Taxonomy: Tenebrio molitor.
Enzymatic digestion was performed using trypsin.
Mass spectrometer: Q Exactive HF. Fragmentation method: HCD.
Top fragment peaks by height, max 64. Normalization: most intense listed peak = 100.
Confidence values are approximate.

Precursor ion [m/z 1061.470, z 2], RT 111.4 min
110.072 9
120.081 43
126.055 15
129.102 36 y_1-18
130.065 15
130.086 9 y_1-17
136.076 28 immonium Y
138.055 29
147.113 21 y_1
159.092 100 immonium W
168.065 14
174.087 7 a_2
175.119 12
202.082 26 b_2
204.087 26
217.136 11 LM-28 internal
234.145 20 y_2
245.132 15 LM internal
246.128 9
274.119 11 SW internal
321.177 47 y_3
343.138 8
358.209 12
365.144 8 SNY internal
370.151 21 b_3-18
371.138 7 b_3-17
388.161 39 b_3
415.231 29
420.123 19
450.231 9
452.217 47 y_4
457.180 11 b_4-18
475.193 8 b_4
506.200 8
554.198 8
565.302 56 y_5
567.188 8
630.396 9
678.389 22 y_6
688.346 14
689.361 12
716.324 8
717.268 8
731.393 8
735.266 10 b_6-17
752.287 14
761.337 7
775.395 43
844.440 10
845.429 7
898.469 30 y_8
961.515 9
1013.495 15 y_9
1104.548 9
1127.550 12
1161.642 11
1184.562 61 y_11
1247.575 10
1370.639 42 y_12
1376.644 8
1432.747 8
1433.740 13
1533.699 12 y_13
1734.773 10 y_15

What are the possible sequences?
NSWSNYWGNDGYILMSSK
Estimated confidence: 99%
Next best: none close

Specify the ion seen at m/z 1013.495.
m/z 1013.495 is identified as y_9, representing the last 9 residues (DGYILMSSK), charge 1+.